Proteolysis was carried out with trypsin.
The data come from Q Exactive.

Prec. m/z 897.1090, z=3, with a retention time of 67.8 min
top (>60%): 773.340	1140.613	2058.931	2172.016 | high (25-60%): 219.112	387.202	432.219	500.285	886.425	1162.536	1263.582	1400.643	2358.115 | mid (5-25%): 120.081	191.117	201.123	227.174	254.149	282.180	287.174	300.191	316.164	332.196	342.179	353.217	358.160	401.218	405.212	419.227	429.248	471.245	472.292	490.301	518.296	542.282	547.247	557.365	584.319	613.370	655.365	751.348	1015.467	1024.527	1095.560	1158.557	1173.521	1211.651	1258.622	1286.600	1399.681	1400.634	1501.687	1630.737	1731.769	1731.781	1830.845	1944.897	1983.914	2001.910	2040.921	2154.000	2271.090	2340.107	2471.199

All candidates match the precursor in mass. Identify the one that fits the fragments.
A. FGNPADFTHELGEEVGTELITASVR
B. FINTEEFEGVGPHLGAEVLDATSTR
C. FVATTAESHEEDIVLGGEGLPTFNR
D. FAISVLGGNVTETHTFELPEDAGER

D fits best. Number of matched b and y ions: 1 for A, 0 for B, 2 for C and 24 for D.

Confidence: almost certain
Peak labels:
imm. F 120.08
a2 191.12
internal IS 201.12
b2 219.11
internal ISV-H2O 282.18
internal ISV 300.19
b3 332.20
internal LGGN 342.18
b4-H2O 401.22
b4 419.23
y4 432.22
a5 490.30
b5-H2O 500.29
b5 518.30
y5 547.25
b6-H2O 613.37
y13++ 751.35
y7 773.34
y8 886.43
y9 1015.47
y10 1162.54
y11 1263.58
y12 1400.64
y13 1501.69
y14 1630.74
y15 1731.78
y16 1830.85
y17 1944.90
y18-H2O 1983.91
y18 2001.91
y19-H2O 2040.92
y19 2058.93
y20-H2O 2154.00
y20 2172.02
y21 2271.09
y22-H2O 2340.11
y22 2358.12
y23 2471.20